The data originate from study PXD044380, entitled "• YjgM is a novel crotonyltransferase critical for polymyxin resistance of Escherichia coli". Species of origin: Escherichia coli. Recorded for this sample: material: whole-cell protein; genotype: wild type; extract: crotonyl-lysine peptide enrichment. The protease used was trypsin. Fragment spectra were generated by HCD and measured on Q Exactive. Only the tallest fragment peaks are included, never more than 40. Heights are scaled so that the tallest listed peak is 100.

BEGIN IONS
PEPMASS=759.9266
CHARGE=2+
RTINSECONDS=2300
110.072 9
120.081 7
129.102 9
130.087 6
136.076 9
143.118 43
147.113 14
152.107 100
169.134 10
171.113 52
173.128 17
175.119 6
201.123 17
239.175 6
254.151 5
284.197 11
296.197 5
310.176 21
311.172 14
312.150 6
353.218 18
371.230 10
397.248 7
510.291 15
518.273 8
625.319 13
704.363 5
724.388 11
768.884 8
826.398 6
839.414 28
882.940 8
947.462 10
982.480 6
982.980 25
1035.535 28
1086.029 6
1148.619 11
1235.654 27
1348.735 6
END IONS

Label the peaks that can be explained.
mz,ion
147.113,y(1)
310.176,y(2)
510.291,y(4)
625.319,y(5)
724.388,y(6)
839.414,y(7)
1035.535,y(8)
518.273,y(8) 2+
1148.619,y(9)
1235.654,y(10)
1348.735,y(11)
171.113,b(2)
284.197,b(3)
371.230,b(4)
129.102,y(1)-H2O
130.087,y(1)-NH3
353.218,b(4)-H2O
143.118,a(2)
173.128,internal-IS-CO
201.123,internal-IS
397.248,internal-SLK[Crotonyl]
136.076,Y immonium

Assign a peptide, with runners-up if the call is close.
AVISLK[Crotonyl]DVDSIYK
Estimated confidence: 99%

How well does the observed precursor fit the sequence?
Calculated m/z: 759.9243; error: +3.0 ppm.

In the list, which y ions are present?
y1, y2, y4, y5, y6, y7, y8, y9, y10 and y11.

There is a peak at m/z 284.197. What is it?
The ion at m/z 284.197 is b(3), corresponding to the first 3 residues (AVI), charge 1+.